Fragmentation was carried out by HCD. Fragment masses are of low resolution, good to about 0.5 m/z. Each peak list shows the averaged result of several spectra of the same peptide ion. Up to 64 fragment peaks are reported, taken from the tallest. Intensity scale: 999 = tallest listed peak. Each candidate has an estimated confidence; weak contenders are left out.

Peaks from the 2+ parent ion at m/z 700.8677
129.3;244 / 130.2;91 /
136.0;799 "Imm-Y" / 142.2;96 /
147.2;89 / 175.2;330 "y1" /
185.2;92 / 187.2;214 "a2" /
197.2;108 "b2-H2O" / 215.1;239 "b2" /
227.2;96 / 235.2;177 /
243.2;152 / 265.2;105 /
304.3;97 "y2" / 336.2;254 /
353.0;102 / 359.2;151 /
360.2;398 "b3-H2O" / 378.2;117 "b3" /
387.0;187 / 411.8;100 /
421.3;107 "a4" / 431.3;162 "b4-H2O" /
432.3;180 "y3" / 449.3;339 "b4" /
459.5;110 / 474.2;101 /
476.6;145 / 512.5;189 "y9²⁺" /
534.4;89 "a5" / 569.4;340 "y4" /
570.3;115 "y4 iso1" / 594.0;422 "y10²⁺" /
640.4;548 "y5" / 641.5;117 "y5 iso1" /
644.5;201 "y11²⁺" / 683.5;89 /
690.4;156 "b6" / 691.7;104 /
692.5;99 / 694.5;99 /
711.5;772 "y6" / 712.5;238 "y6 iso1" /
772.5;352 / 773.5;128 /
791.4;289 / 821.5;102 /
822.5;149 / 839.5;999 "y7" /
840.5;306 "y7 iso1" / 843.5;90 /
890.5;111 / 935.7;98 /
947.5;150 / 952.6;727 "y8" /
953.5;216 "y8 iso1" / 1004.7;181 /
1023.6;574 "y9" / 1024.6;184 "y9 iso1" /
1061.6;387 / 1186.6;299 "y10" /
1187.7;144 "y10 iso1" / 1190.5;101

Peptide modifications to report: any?
No modifications to list.

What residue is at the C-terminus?
It is arginine (R).

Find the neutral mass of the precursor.
Result 1399.721 Da; calc: (m/z − 1.00728) × 2.

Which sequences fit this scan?
LTYALQAAHQER (prob. 99%)

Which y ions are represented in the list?
y1, y2, y3, y4, y5, y6, y7, y8, y9, y10 and y11.

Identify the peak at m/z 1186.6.
m/z 1186.6 is identified as y10, representing the last 10 residues (YALQAAHQER), charge 1+.